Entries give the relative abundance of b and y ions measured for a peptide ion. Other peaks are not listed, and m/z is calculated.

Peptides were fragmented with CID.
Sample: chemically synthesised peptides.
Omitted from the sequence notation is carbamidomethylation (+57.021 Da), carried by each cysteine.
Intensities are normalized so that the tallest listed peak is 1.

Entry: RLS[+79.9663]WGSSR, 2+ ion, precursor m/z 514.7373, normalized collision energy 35
(175.119,0.12) "y1"
(262.151,0.06) "y2"
(270.192,0.50) "b2"
(296.646,0.02) "y5++"
(340.649,0.10) "b5++"
(349.183,0.06) "y3"
(380.145,0.02) "y6++"
(384.165,0.03) "b6++"
(406.204,0.25) "y4"
(437.191,0.05) "b3"
(592.284,1.00) "y5"
(623.270,0.02) "b4"
(680.292,0.06) "b5"
(759.282,0.40) "y6"
(767.324,0.02) "b6"
(854.356,0.02) "b7"
(872.366,0.05) "y7"

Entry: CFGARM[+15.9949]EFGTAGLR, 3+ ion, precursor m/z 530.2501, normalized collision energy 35
(175.119,0.03) "y1"
(259.158,0.02) "y5++"
(287.669,0.03) "y6++"
(288.203,0.02) "y2"
(308.106,0.16) "b2"
(345.224,0.16) "y3"
(361.203,0.03) "y7++"
(365.128,0.06) "b3"
(370.154,0.05) "b6++"
(416.262,0.16) "y4"
(425.725,0.05) "y8++"
(434.676,0.16) "b7++"
(436.165,0.16) "b4"
(499.242,0.08) "y9++"
(508.210,0.49) "b8++"
(517.309,0.13) "y5"
(536.721,0.03) "b9++"
(574.331,0.48) "y6"
(577.293,0.10) "y10++"
(587.244,0.06) "b10++"
(592.266,0.02) "b5"
(612.811,0.13) "y11++"
(622.763,0.05) "b11++"
(641.322,1.00) "y12++"
(651.274,0.02) "b12++"
(714.856,0.10) "y13++"
(721.399,0.10) "y7"
(850.442,0.02) "y8"
(868.344,0.03) "b7"

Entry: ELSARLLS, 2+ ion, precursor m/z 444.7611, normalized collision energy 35
(219.134,0.32) "y2"
(243.134,0.29) "b2"
(323.698,0.21) "y6++"
(330.166,0.07) "b3"
(332.218,0.14) "y3"
(392.240,1.00) "b7++"
(401.203,0.07) "b4"
(488.319,0.21) "y4"
(557.304,0.04) "b5"
(559.356,0.11) "y5"
(646.388,0.75) "y6"
(670.388,0.11) "b6"
(783.472,0.18) "b7"

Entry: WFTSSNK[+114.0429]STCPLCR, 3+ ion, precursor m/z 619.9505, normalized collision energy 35
(175.119,0.01) "y1"
(273.147,0.08) "y4++"
(334.155,0.18) "b2"
(335.150,0.06) "y2"
(353.162,0.11) "y5++"
(403.686,0.06) "y6++"
(435.203,0.08) "b3"
(447.202,0.03) "y7++"
(448.234,0.05) "y3"
(483.227,0.05) "b7++"
(522.235,0.03) "b4"
(526.743,0.05) "b8++"
(545.286,0.77) "y4"
(568.271,0.17) "y8++"
(577.267,0.10) "b9++"
(609.267,0.10) "b5"
(625.292,0.03) "y9++"
(657.283,0.08) "b10++"
(668.808,0.14) "y10++"
(705.317,0.29) "y5"
(712.324,0.24) "y11++"
(723.310,0.07) "b6"
(762.848,1.00) "y12++"
(806.365,0.12) "y6"
(836.383,0.15) "y13++"
(842.366,0.02) "b13++"
(893.397,0.09) "y7"
(965.448,0.02) "b7"
(1052.480,0.02) "b8"
(1135.535,0.01) "y8"
(1153.527,0.01) "b9"

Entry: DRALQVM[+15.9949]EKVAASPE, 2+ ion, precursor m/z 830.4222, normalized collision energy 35
(245.113,0.16) "y2"
(272.135,0.02) "b2"
(332.145,0.14) "y3"
(343.172,0.09) "b3"
(403.182,0.05) "y4"
(456.257,0.23) "b4"
(474.219,0.14) "y5"
(480.234,0.02) "b8++"
(489.234,0.09) "y9++"
(544.282,0.02) "b9++"
(573.288,0.05) "y6"
(584.315,0.49) "b5"
(593.816,0.09) "b10++"
(629.335,0.14) "b11++"
(659.340,0.02) "y12++"
(664.853,0.19) "b12++"
(683.383,0.95) "b6"
(694.858,0.07) "y13++"
(701.383,0.12) "y7"
(708.369,0.60) "b13++"
(756.896,0.60) "b14++"
(772.909,1.00) "y14++"
(959.461,0.35) "b8"
(977.461,0.07) "y9"
(1076.529,0.07) "y10"
(1087.556,0.19) "b9"
(1186.625,0.35) "b10"
(1257.662,0.14) "b11"
(1328.699,0.23) "b12"
(1415.731,0.28) "b13"

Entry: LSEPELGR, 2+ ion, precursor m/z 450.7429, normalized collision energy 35
(201.123,0.13) "b2"
(232.140,0.13) "y2"
(286.164,0.05) "y5++"
(330.166,0.15) "b3"
(345.224,0.04) "y3"
(350.685,0.12) "y6++"
(394.201,0.02) "y7++"
(474.267,0.02) "y4"
(556.261,0.01) "b5"
(571.320,1.00) "y5"
(669.345,0.02) "b6"
(700.362,0.34) "y6"
(787.394,0.10) "y7"

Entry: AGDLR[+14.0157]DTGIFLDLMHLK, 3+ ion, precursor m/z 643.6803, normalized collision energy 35
(244.093,0.05) "b3"
(260.197,0.07) "y2"
(321.194,0.02) "y5++"
(321.664,0.02) "b6++"
(357.177,0.04) "b4"
(378.707,0.04) "y6++"
(397.256,0.16) "y3"
(400.698,0.02) "b8++"
(435.249,0.22) "y7++"
(457.241,0.13) "b9++"
(508.784,0.46) "y8++"
(527.294,0.05) "b5"
(528.296,0.32) "y4"
(530.775,0.26) "b10++"
(565.326,0.12) "y9++"
(587.317,0.19) "b11++"
(593.836,0.09) "y10++"
(701.874,0.12) "y12++"
(743.368,0.07) "b7"
(756.407,1.00) "y6"
(766.893,0.05) "b14++"
(786.932,0.03) "y13++"
(800.390,0.22) "b8"
(835.422,0.37) "b15++"
(843.474,0.11) "y14++"
(869.491,0.58) "y7"
(891.964,0.31) "b16++"
(900.987,0.08) "y15++"
(913.474,0.76) "b9"
(929.498,0.02) "y16++"
(1016.560,0.38) "y8"
(1060.542,0.24) "b10"
(1129.644,0.01) "y9"
(1173.626,0.03) "b11"
(1186.665,0.01) "y10"
(1288.653,0.04) "b12"
(1532.778,0.02) "b14"

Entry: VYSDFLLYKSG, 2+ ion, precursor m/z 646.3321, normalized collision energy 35
(263.139,0.13) "b2"
(291.166,0.26) "y3"
(350.171,0.04) "b3"
(454.230,0.37) "y4"
(465.198,0.06) "b4"
(515.266,0.03) "y9++"
(565.300,0.34) "b9++"
(567.314,0.27) "y5"
(596.798,0.06) "y10++"
(608.816,0.31) "b10++"
(612.266,0.15) "b5"
(680.398,0.17) "y6"
(725.350,0.47) "b6"
(827.466,0.10) "y7"
(838.435,0.57) "b7"
(942.493,0.08) "y8"
(1001.498,1.00) "b8"
(1029.525,0.63) "y9"
(1129.593,0.54) "b9"
(1192.589,0.02) "y10"

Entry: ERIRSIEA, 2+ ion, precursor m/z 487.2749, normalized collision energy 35
(219.098,0.02) "y2"
(278.172,0.05) "b4++"
(286.151,0.04) "b2"
(321.688,0.07) "b5++"
(378.230,0.09) "b6++"
(399.235,0.02) "b3"
(419.214,0.01) "y4"
(422.754,1.00) "y7++"
(442.751,0.62) "b7++"
(555.336,0.02) "b4"
(575.315,0.03) "y5"
(688.399,0.12) "y6"
(844.500,0.01) "y7"

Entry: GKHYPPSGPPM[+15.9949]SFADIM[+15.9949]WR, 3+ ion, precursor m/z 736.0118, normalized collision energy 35
(243.627,0.01) "b4++"
(323.183,0.02) "b3"
(361.198,0.03) "y2"
(412.706,0.02) "b8++"
(461.233,0.05) "b9++"
(486.246,0.34) "b4"
(508.234,0.06) "y3"
(509.759,0.03) "b10++"
(521.245,0.02) "y8++"
(583.299,0.13) "b5"
(594.762,0.05) "y9++"
(621.318,0.14) "y4"
(626.793,0.07) "b12++"
(643.289,0.10) "y10++"
(680.352,0.04) "b6"
(691.815,0.18) "y11++"
(700.327,0.24) "b13++"
(720.326,0.07) "y12++"
(763.842,0.02) "y13++"
(767.383,0.05) "b7"
(793.359,0.12) "b15++"
(807.382,0.20) "y6"
(812.368,0.10) "y14++"
(824.405,0.08) "b8"
(849.901,0.04) "b16++"
(860.895,1.00) "y15++"
(921.458,0.02) "b9"
(923.419,0.03) "b17++"
(942.426,0.10) "y16++"
(954.450,0.06) "y7"
(1010.956,0.11) "y17++"
(1016.458,0.03) "b18++"
(1041.482,0.12) "y8"
(1188.518,0.01) "y9"
(1285.570,0.04) "y10"

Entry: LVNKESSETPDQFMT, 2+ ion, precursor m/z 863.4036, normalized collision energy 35
(251.106,0.01) "y2"
(379.706,0.02) "b7++"
(398.174,0.01) "y3"
(455.298,0.02) "b4"
(526.233,0.03) "y4"
(543.277,0.02) "b10++"
(584.340,0.06) "b5"
(664.820,0.02) "b12++"
(671.372,0.13) "b6"
(700.306,0.02) "y12++"
(738.313,1.00) "y6"
(757.327,0.16) "y13++"
(758.404,0.08) "b7"
(803.875,0.28) "b14++"
(839.360,0.74) "y7"
(887.447,0.62) "b8"
(968.403,0.04) "y8"
(988.495,0.74) "b9"
(1055.435,0.12) "y9"
(1142.467,0.06) "y10"
(1200.574,0.07) "b11"
(1271.510,0.04) "y11"
(1328.633,0.10) "b12"
(1399.605,0.01) "y12"
(1475.701,0.08) "b13"
(1513.647,0.02) "y13"

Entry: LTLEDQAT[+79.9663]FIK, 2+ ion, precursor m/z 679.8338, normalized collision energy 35
(215.139,0.15) "b2"
(260.197,0.11) "y2"
(328.223,0.09) "b3"
(394.191,0.03) "y6++"
(407.265,0.24) "y3"
(451.705,0.09) "y7++"
(457.266,0.17) "b4"
(516.226,0.09) "y8++"
(572.293,1.00) "b5"
(588.279,0.30) "y4"
(623.292,0.47) "y10++"
(659.316,0.37) "y5"
(700.351,0.08) "b6"
(771.388,0.25) "b7"
(787.375,0.17) "y6"
(902.402,0.79) "y7"
(952.402,0.02) "b8"
(1031.444,0.37) "y8"
(1099.471,0.05) "b9"
(1144.529,0.51) "y9"
(1212.555,0.19) "b10"
(1245.576,0.03) "y10"